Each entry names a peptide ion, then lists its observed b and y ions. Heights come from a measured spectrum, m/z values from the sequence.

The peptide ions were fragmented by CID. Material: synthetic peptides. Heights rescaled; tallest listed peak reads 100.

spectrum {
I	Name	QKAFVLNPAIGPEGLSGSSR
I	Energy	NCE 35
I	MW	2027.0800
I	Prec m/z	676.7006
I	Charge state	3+
Peak m/z        norm. int. [%]  label
===============================================
257.161         2               b2
262.151         2               y2
344.213         2               b6^2+
349.183         3               y3
396.696         7               y8^2+
401.235         2               b7^2+
406.204         20              y4
445.222         44              y9^2+
449.761         5               b8^2+
473.733         58              y10^2+
475.266         7               b4
485.279         36              b9^2+
493.237         28              y5
530.275         24              y11^2+
541.821         35              b10^2+
565.794         3               y12^2+
570.332         36              b11^2+
574.335         4               b5
606.321         13              y6
614.320         41              y13^2+
618.859         3               b12^2+
663.342         24              y7
671.341         1               y14^2+
687.419         7               b6
711.891         11              b14^2+
727.884         6               y15^2+
768.433         17              b15^2+
777.418         7               y16^2+
792.385         7               y8
801.462         20              b7
811.949         18              b16^2+
840.459         4               b17^2+
850.952         2               y17^2+
883.975         6               b18^2+
886.471         20              y18^2+
889.437         80              y9
898.515         2               b8
927.491         5               b19^2+
946.459         100             y10
950.518         3               y19^2+
969.552         19              b9
1059.543        28              y11
1082.636        20              b10
1130.580        1               y12
1139.657        14              b11
1227.633        3               y13
}

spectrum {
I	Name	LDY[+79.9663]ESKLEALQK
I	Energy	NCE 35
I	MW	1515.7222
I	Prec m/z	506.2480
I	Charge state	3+
Peak m/z        norm. int. [%]  label
===============================================
229.118         7               b2
230.150         1               y4^2+
275.171         2               y2
351.213         7               y6^2+
388.255         3               y3
408.662         5               b6^2+
415.261         3               y7^2+
459.293         58              y4
465.204         4               b7^2+
472.148         4               b3
523.298         1               y9^2+
529.726         4               b8^2+
565.244         4               b9^2+
588.335         17              y5
601.191         17              b4
621.786         2               b10^2+
644.813         72              y10^2+
685.816         2               b11^2+
688.223         4               b5
701.419         18              y6
702.326         100             y11^2+
816.318         5               b6
916.546         1               y8
1129.481        2               b9
}

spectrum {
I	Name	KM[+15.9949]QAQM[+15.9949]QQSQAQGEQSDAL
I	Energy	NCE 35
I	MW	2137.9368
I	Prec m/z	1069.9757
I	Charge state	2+
Peak m/z        norm. int. [%]  label
===============================================
404.196         3               b3
475.233         8               b4
533.257         17              y5
603.292         13              b5
646.790         2               b11^2+
662.299         3               y6
710.819         6               b12^2+
719.321         19              y7
750.327         15              b6
803.851         12              b14^2+
847.379         40              y8
878.386         26              b7
911.396         19              b16^2+
918.416         58              y9
968.910         85              b17^2+
1004.428        80              b18^2+
1006.444        73              b8
1046.475        18              y10
1093.476        25              b9
1133.507        40              y11
1221.535        73              b10
1261.566        14              y12
1292.572        64              b11
1389.624        13              y13
1420.631        100             b12
1477.652        12              b13
1536.659        12              y14
1606.695        35              b14
1664.718        8               y15
1734.753        2               b15
1735.755        6               y16
1863.814        3               y17
}

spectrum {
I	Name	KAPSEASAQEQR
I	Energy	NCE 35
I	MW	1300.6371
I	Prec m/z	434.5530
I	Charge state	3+
Peak m/z        norm. int. [%]  label
===============================================
175.119         15              y1
200.139         10              b2
216.614         2               y3^2+
257.137         2               b5^2+
280.643         21              y4^2+
292.656         15              b6^2+
297.192         3               b3
303.178         53              y2
316.162         31              y5^2+
336.172         26              b7^2+
359.678         31              y6^2+
371.690         32              b8^2+
384.224         3               b4
395.196         11              y7^2+
500.241         44              b10^2+
503.233         2               y9^2+
513.267         23              b5
551.760         8               y10^2+
560.279         100             y4
564.270         24              b11^2+
584.304         32              b6
587.278         3               y11^2+
631.316         19              y5
671.336         26              b7
718.348         11              y6
742.373         15              b8
870.432         3               b9
}

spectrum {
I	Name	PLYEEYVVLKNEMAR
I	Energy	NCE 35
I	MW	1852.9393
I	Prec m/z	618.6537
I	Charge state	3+
Peak m/z        norm. int. [%]  label
===============================================
211.144         4               b2
374.207         3               b3
377.197         3               y3
431.234         2               y7^2+
480.768         2               y8^2+
503.250         2               b4
506.239         2               y4
530.303         2               y9^2+
611.834         4               y10^2+
632.293         2               b5
676.356         7               y11^2+
739.382         1               b12^2+
740.877         15              y12^2+
748.377         8               y6
795.356         3               b6
804.903         2               b13^2+
822.409         100             y13^2+
861.461         5               y7
878.951         12              y14^2+
894.424         3               b7
960.530         3               y8
993.493         3               b8
1059.598        1               y9
1106.577        2               b9
}

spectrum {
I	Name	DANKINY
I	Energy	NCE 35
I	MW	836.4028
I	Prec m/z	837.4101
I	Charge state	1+
Peak m/z        norm. int. [%]  label
===============================================
301.114         5               b3
409.208         2               y3
429.209         32              b4
537.303         8               y4
542.293         100             b5
651.346         9               y5
656.336         42              b6
722.383         17              y6
}

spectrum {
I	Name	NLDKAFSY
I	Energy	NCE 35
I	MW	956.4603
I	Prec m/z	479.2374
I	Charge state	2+
Peak m/z        norm. int. [%]  label
===============================================
182.081         19              y1
228.134         30              b2
269.113         16              y2
343.161         2               b3
388.701         4               b7^2+
416.182         3               y3
422.216         5               y7^2+
471.256         5               b4
542.293         2               b5
615.314         6               y5
689.362         19              b6
730.341         100             y6
776.394         21              b7
843.425         1               y7
}

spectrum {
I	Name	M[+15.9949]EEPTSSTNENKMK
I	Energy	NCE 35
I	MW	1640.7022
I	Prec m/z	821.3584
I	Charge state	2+
Peak m/z        norm. int. [%]  label
===============================================
277.085         8               b2
278.153         2               y2
406.128         33              b3
503.181         2               b4
520.291         8               y4
604.228         4               b5
649.334         4               y5
682.785         15              b12^2+
683.319         23              y12^2+
691.260         12              b6
747.841         4               y13^2+
763.377         10              y6
778.292         2               b7
864.424         8               y7
951.456         15              y8
1038.488        15              y9
1122.426        6               b10
1139.536        4               y10
1236.589        100             y11
1364.563        4               b12
1365.631        8               y12
1495.604        4               b13
}

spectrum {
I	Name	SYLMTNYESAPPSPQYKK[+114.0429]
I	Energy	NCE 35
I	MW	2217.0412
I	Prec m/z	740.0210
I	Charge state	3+
Peak m/z        norm. int. [%]  label
===============================================
251.103         34              b2
261.156         1               y1
364.187         37              b3
389.251         10              y2
481.259         5               y7^2+
495.227         9               b4
529.785         100             y8^2+
552.314         5               y3
565.304         6               y9^2+
596.275         6               b5
608.820         7               y10^2+
673.341         14              y11^2+
680.373         1               y4
710.318         6               b6
754.873         6               y12^2+
777.425         8               y5
811.894         14              y13^2+
862.418         48              y14^2+
864.457         17              y6
873.381         3               b7
961.510         10              y7
979.454         1               b17^2+
984.480         4               y16^2+
1002.424        2               b8
1058.563        29              y8
1066.012        1               y17^2+
1089.456        1               b9
1129.600        2               y9
1160.493        10              b10
1216.632        1               y10
}

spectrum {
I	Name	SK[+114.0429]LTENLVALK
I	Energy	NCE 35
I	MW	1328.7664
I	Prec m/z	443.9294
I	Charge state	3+
Peak m/z        norm. int. [%]  label
===============================================
147.113         4               y1
215.655         5               y4^2+
260.197         4               y2
272.197         9               y5^2+
329.218         18              y6^2+
330.177         17              b2
331.234         63              y3
337.179         16              b5^2+
394.201         14              b6^2+
430.302         100             y4
450.743         11              b7^2+
500.277         11              b8^2+
500.806         41              y9^2+
535.796         6               b9^2+
543.386         23              y5
544.309         12              b4
592.338         4               b10^2+
621.874         1               y10^2+
657.429         25              y6
673.352         10              b5
786.472         2               y7
787.394         15              b6
900.479         5               b7
}

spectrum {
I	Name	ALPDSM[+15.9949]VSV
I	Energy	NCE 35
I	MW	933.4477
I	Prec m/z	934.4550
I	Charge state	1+
Peak m/z        norm. int. [%]  label
===============================================
538.254         2               y5
631.276         7               b6
730.344         37              b7
750.334         100             y7
817.376         14              b8
}

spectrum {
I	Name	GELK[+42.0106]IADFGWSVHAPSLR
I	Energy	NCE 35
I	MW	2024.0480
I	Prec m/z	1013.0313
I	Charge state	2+
Peak m/z        norm. int. [%]  label
===============================================
300.155         2               b3
375.235         2               y3
470.261         16              b4
472.288         64              y4
526.785         3               y9^2+
543.325         43              y5
555.296         6               y10^2+
580.293         2               b10^2+
583.345         15              b5
623.809         1               b11^2+
628.830         3               y11^2+
654.382         9               b6
673.343         4               b12^2+
680.384         56              y6
686.344         5               y12^2+
721.862         4               y13^2+
741.872         3               b13^2+
769.409         15              b7
778.404         11              y14^2+
779.452         20              y7
825.917         7               b15^2+
863.457         33              y15^2+
866.484         45              y8
869.433         4               b16^2+
916.477         8               b8
919.999         30              y16^2+
925.975         3               b17^2+
973.499         13              b9
984.521         25              y17^2+
1052.564        23              y9
1109.585        48              y10
1159.578        16              b10
1246.610        4               b11
1256.653        100             y11
1345.679        8               b12
1371.680        47              y12
1442.718        65              y13
1482.738        49              b13
1553.775        91              b14
1555.802        34              y14
1650.828        2               b15
1725.907        1               y15
1850.944        10              b17
}

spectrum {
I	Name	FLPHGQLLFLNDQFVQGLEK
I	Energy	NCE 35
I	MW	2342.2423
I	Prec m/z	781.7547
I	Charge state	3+
Peak m/z        norm. int. [%]  label
===============================================
261.160         4               b2
276.155         17              y2
340.679         1               b6^2+
358.213         4               b3
389.239         7               y3
397.221         3               b7^2+
410.732         3               y7^2+
446.261         72              y4
453.763         11              b8^2+
474.761         5               y8^2+
495.271         2               b4
527.298         37              b9^2+
532.275         4               y9^2+
552.293         1               b5
574.320         74              y5
583.840         36              b10^2+
589.296         19              y10^2+
640.861         13              b11^2+
645.838         44              y11^2+
673.388         84              y6
680.352         9               b6
698.375         39              b12^2+
719.372         32              y12^2+
762.404         57              b13^2+
793.436         16              b7
820.456         85              y7
832.456         4               y14^2+
835.938         56              b14^2+
885.472         68              b15^2+
896.486         2               y15^2+
906.520         52              b8
924.996         2               y16^2+
948.515         33              y8
949.502         100             b16^2+
978.012         9               b17^2+
993.526         1               y17^2+
1034.554        78              b18^2+
1042.052        20              y18^2+
1053.588        48              b9
1063.542        34              y9
1099.076        52              b19^2+
1166.672        25              b10
1177.585        53              y10
1280.715        7               b11
1290.669        10              y11
1395.742        4               b12
1437.737        4               y12
}

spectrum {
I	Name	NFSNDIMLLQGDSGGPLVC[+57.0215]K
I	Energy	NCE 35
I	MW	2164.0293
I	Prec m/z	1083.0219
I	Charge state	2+
Peak m/z        norm. int. [%]  label
===============================================
307.143         7               y2
349.151         2               b3
406.212         10              y3
463.194         1               b4
559.269         1               y11^2+
578.221         4               b5
615.811         2               y12^2+
616.349         16              y5
672.353         2               y13^2+
673.370         17              y6
691.305         11              b6
730.392         20              y7
794.415         2               y15^2+
817.424         32              y8
822.345         10              b7
851.929         2               y16^2+
908.950         3               y17^2+
932.451         12              y9
935.429         22              b8
952.466         18              y18^2+
989.472         100             y10
1026.000        7               y19^2+
1048.513        32              b9
1117.531        70              y11
1176.572        24              b10
1230.615        64              y12
1233.593        9               b11
1343.699        35              y13
1348.620        14              b12
1435.652        9               b13
1474.739        46              y14
1492.674        8               b14
1549.695        7               b15
1587.823        8               y15
1702.850        2               y16
1759.832        8               b17
1816.893        2               y17
1858.900        23              b18
}